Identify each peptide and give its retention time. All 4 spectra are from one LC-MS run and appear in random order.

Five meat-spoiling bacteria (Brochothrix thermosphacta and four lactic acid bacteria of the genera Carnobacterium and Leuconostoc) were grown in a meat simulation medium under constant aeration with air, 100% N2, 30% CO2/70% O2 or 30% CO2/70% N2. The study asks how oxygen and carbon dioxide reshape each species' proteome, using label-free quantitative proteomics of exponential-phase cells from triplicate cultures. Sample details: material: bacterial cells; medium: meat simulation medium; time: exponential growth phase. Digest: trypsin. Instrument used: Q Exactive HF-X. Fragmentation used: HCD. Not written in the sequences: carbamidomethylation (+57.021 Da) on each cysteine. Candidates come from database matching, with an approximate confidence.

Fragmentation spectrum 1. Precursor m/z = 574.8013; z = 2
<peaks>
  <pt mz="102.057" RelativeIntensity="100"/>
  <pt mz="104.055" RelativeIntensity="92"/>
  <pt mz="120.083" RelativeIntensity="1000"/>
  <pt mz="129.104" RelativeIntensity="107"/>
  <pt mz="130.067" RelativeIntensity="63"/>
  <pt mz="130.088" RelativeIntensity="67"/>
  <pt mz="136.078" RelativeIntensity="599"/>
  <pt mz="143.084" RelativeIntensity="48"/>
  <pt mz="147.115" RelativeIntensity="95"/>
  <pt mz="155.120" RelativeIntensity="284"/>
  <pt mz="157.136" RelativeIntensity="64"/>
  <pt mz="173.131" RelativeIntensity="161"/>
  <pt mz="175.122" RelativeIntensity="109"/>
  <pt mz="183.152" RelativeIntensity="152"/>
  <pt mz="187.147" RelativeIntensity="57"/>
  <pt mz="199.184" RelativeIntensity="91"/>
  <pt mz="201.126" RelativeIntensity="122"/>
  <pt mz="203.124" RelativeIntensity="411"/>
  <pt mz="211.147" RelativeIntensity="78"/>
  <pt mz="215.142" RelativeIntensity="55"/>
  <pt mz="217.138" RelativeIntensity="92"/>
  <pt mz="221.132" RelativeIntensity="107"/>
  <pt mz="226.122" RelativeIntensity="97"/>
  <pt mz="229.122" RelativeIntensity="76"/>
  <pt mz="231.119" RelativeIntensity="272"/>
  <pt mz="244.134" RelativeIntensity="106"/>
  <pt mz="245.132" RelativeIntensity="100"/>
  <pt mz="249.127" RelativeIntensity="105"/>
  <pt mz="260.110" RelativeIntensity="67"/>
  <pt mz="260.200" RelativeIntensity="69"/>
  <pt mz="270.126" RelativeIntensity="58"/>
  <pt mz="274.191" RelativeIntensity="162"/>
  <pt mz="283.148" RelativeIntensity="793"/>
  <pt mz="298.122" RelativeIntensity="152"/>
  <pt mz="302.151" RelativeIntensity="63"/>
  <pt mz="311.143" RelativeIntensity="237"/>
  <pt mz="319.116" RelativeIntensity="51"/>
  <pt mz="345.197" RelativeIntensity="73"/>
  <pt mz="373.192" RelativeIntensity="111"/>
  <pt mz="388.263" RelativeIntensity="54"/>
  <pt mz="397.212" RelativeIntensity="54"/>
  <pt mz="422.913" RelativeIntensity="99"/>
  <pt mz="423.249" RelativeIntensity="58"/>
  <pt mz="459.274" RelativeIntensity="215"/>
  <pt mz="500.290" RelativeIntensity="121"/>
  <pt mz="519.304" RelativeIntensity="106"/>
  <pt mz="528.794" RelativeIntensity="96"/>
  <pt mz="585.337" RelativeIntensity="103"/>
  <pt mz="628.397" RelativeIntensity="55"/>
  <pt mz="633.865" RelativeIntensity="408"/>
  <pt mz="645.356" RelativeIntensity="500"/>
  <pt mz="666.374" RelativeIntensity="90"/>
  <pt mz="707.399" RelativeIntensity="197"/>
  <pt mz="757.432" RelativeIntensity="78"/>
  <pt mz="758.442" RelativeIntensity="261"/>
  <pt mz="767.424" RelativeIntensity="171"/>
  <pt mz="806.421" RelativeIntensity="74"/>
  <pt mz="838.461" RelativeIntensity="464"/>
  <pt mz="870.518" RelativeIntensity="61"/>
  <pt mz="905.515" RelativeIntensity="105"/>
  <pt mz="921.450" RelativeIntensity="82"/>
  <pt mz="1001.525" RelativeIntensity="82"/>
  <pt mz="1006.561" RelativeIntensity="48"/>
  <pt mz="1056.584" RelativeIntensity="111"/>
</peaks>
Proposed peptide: FYATFMQIK
Match confidence: 99%
Fragment assignments: 104.055 imm M | 120.083 imm F | 129.104 y1-18 | 130.088 y1-17 | 136.078 imm Y | 147.115 y1 | 260.200 y2 | 283.148 a2 | 311.143 b2 | 388.263 y3 | 519.304 y4 | 666.374 y5 | 767.424 y6 | 838.461 y7 | 1001.525 y8
Another precursor seems to contribute: AATFIWGAGVR [z=2] - 143.084 b2 | 175.122 y1 | 244.134 b3 | 274.191 y2 | 459.274 y5 | 645.356 y6 | 758.442 y7 | 905.515 y8 | 1006.561 y9
RT (min): 53.5

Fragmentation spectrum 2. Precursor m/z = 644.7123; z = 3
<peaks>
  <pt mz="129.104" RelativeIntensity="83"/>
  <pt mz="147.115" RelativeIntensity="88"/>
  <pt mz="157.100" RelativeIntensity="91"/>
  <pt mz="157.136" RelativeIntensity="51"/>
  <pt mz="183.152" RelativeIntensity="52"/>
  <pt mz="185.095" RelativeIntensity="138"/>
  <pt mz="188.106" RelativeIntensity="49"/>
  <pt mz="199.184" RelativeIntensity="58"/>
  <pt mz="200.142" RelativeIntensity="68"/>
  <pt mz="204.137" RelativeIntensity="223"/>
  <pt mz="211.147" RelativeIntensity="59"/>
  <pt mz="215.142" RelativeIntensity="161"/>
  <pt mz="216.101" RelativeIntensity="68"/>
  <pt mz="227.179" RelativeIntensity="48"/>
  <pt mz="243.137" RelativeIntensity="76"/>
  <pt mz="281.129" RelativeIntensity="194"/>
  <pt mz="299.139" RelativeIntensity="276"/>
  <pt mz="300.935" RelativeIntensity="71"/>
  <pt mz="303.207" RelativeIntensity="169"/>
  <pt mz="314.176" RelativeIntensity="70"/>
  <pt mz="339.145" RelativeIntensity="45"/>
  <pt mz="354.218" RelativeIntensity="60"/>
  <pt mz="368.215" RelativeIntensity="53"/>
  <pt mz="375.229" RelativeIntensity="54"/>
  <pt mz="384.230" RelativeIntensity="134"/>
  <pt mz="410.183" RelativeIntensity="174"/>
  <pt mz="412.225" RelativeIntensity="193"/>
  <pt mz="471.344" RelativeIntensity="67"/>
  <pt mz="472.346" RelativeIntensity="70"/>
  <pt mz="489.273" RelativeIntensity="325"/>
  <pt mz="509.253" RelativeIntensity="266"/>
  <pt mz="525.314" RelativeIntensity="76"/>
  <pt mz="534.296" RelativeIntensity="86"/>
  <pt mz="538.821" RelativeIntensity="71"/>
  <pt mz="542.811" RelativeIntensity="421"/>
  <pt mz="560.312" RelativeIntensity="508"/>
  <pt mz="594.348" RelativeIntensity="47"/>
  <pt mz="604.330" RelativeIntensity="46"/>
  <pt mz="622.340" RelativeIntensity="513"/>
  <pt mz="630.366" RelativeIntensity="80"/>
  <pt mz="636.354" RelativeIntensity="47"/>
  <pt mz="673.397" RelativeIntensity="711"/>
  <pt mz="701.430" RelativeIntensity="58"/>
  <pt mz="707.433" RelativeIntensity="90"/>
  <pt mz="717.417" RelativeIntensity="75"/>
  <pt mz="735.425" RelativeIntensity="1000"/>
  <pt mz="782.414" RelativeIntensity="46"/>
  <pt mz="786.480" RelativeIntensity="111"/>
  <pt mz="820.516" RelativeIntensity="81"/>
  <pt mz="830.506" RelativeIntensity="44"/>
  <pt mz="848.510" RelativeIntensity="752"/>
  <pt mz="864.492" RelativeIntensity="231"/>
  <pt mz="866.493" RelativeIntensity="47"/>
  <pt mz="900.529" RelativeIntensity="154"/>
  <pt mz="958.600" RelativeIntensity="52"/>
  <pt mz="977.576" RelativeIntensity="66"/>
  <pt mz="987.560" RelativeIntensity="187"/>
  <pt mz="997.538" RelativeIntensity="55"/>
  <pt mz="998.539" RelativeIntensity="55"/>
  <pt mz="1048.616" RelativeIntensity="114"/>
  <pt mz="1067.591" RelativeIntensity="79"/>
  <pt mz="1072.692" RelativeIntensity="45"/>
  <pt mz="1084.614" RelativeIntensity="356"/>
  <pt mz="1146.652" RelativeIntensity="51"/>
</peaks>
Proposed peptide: SGGHAVLLLPSNILAGEVGK
Match confidence: 99%
Fragment assignments: 129.104 y1-18 | 147.115 y1 | 157.100 internal-VG | 183.152 internal-LP-28 | 185.095 internal-PS | 199.184 internal-LL-28 | 204.137 y2 | 211.147 internal-LP | 227.179 internal-LL | 281.129 internal-PSN-18 | 299.139 internal-PSN | 303.207 y3 | 339.145 b4 | 368.215 b8^2 | 410.183 b5 | 412.225 internal-LPSN | 489.273 y5 | 509.253 b6 | 525.314 internal-PSNIL | 534.296 y11-17^2 | 542.811 y11^2 | 560.312 y6 | 594.348 a7 | 604.330 b7-18 | 622.340 b7 | 630.366 b13^2 | 673.397 y7 | 707.433 a8 | 717.417 b8-18 | 735.425 b8 | 786.480 y8 | 820.516 a9 | 830.506 b9-18 | 848.510 b9 | 900.529 y9 | 987.560 y10 | 1067.591 y11-17 | 1084.614 y11 | 1146.652 b12
RT (min): 57.2

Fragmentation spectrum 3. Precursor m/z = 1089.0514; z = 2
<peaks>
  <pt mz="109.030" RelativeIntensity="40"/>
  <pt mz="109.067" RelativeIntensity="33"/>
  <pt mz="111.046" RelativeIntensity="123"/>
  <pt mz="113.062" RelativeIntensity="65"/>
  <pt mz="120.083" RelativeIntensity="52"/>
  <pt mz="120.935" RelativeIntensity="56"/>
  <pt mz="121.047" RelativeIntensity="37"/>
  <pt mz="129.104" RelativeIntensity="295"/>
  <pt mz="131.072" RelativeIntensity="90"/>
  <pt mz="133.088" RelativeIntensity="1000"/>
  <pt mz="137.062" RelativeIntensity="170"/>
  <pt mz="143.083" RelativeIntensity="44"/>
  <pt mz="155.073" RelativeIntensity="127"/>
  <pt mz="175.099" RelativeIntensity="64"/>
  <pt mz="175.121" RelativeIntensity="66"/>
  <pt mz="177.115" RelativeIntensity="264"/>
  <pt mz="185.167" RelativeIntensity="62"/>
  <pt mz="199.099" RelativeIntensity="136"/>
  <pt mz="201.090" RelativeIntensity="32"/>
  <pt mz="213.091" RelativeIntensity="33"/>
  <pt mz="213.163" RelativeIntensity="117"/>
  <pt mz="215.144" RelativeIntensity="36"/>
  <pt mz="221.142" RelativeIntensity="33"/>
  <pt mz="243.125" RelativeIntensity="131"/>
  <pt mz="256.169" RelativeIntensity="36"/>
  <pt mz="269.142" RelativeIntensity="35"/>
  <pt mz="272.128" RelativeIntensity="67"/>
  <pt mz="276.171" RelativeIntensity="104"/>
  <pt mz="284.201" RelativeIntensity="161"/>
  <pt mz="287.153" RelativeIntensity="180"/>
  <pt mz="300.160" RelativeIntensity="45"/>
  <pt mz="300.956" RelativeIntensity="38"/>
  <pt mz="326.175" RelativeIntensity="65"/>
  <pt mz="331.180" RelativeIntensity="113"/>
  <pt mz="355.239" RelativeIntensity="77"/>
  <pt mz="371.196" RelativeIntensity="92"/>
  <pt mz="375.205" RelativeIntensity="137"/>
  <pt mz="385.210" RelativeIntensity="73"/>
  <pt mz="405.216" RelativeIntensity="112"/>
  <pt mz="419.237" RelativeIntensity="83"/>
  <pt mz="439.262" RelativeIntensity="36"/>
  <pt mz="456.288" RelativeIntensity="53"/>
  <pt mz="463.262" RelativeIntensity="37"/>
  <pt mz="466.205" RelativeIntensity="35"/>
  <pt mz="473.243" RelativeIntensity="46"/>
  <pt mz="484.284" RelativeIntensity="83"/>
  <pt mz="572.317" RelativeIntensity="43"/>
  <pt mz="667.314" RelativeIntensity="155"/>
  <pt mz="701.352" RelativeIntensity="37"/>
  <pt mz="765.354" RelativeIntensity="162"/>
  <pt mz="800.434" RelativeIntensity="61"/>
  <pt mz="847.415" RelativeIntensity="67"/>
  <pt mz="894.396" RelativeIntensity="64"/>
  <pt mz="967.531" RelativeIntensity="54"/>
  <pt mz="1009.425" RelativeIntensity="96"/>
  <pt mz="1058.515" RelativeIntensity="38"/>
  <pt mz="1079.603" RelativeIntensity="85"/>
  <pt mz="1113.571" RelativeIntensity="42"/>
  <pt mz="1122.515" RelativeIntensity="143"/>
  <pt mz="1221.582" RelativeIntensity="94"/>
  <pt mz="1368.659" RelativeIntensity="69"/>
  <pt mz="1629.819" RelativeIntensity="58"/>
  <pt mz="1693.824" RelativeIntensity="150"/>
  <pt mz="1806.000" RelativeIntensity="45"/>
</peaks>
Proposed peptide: VLAAEPDLFVLDEPTTGM(+15.99)DK
Match confidence: 99%
Fragment assignments: 120.083 imm F | 129.104 y1-18 | 185.167 a2 | 213.163 b2 | 256.169 internal-LAA | 272.128 internal-AAE | 284.201 b3 | 300.160 internal-PTT | 326.175 internal-PDL | 355.239 b4 | 456.288 a5 | 466.205 y4 | 473.243 internal-PDLF | 484.284 b5 | 572.317 internal-PDLFV | 701.352 y7-64 | 765.354 y7 | 847.415 y15^2 | 894.396 y8 | 1009.425 y9 | 1058.515 y10-64 | 1122.515 y10 | 1221.582 y11 | 1368.659 y12 | 1629.819 y15-64 | 1693.824 y15
RT (min): 58.2

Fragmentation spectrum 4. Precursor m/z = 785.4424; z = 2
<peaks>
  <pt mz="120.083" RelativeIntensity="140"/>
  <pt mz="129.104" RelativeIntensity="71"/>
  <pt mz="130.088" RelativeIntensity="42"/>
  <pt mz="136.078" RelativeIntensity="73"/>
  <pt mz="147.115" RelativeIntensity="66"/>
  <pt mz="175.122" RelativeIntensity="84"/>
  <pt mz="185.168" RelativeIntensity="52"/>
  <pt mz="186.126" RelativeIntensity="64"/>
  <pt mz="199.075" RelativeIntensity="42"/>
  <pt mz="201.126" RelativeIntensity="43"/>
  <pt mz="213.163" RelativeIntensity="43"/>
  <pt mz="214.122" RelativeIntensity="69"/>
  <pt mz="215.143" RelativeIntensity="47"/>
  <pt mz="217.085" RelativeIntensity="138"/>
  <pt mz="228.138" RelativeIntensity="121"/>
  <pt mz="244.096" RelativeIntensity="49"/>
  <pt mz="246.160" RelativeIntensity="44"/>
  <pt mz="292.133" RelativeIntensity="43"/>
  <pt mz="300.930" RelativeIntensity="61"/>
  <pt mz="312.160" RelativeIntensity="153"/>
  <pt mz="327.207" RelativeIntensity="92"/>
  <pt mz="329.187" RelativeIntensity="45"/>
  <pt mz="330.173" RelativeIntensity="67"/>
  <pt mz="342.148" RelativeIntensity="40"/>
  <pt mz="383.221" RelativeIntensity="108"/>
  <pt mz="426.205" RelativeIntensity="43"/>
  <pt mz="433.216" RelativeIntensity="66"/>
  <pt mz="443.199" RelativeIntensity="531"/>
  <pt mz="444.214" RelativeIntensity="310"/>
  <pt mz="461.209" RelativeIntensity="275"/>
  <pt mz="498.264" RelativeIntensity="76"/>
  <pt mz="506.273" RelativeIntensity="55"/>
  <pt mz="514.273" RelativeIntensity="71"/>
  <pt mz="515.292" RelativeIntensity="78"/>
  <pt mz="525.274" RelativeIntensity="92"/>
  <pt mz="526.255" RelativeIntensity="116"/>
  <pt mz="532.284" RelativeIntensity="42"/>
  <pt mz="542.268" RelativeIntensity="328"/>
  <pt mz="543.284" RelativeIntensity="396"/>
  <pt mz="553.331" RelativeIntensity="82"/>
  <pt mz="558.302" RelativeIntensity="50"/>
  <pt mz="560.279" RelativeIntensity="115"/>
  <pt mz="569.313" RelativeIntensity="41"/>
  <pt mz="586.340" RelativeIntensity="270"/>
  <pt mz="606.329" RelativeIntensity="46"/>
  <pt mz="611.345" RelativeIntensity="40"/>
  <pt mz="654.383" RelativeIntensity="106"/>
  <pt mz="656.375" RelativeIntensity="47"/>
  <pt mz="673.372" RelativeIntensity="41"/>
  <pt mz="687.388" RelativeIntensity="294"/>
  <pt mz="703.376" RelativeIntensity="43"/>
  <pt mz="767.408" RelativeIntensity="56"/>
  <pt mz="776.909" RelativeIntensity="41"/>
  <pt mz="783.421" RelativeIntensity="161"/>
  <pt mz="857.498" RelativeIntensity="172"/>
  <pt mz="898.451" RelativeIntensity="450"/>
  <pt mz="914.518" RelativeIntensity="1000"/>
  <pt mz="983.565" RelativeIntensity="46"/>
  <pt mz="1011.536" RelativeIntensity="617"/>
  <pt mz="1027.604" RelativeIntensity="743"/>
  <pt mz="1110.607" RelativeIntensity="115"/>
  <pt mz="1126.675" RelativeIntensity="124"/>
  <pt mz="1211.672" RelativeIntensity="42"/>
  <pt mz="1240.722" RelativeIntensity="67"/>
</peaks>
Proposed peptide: DTLNVIGAVTPLNSR
Match confidence: 99%
Fragment assignments: 175.122 y1 | 185.168 internal-VI-28 | 186.126 internal-NV-28 | 199.075 b2-18 | 201.126 internal-VT | 213.163 internal-VI | 214.122 internal-NV | 215.143 internal-TL | 217.085 b2 | 228.138 internal-LN | 312.160 b3-18 | 327.207 internal-LNV | 329.187 internal-TLN | 330.173 b3 | 426.205 b4-18 | 444.214 b4 | 515.292 a5 | 525.274 b5-18 | 526.255 b5-17 | 543.284 b5 | 569.313 y5-17 | 586.340 y5 | 656.375 b6 | 687.388 y6 | 767.408 b8-17 | 857.498 y8 | 914.518 y9 | 1027.604 y10 | 1126.675 y11 | 1240.722 y12
RT (min): 55.0